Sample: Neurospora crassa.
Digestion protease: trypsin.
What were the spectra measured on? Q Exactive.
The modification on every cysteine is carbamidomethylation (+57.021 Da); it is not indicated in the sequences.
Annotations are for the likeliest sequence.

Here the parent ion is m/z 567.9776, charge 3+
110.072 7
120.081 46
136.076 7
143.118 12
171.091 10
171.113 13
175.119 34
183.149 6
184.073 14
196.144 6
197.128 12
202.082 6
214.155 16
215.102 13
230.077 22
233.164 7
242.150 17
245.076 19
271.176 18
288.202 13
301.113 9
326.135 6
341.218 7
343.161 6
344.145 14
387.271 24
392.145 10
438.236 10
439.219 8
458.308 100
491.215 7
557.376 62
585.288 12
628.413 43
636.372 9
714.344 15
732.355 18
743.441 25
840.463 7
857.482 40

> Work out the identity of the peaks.
y1 +R (175.119), y2 +I (288.202), y3 +V (387.271), y4 +A (458.308), y5 +V (557.376), y6 +A (628.413), y7 +D (743.441), y8 +N (857.482), b2 +QI (242.150), b3 +V (341.218), b5 +DE (585.288), b6 +F (732.355), y2-NH3 (271.176), y8-NH3 (840.463), b4-H2O (438.236), b4-NH3 (439.219), b6-H2O (714.344), a2 (214.155), internal AV-CO (143.118), internal AV (171.113), internal ND-CO (202.082), internal VD (215.102), internal ND (230.077), internal DE (245.076), internal NDA (301.113), internal VDE-H2O (326.135), internal IND (343.161), internal VDE (344.145), internal DEF (392.145), internal VDEF (491.215), imm(F) (120.081)

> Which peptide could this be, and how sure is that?
QIVDEFINDAVAVIR
Reliability: near certain

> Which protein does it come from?
Oxidoreductase (NCU09931, F5H9K1), residues 353 to 367.

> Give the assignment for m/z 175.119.
The ion y1 accounts for m/z 175.119: the last residue (R), charge 1+.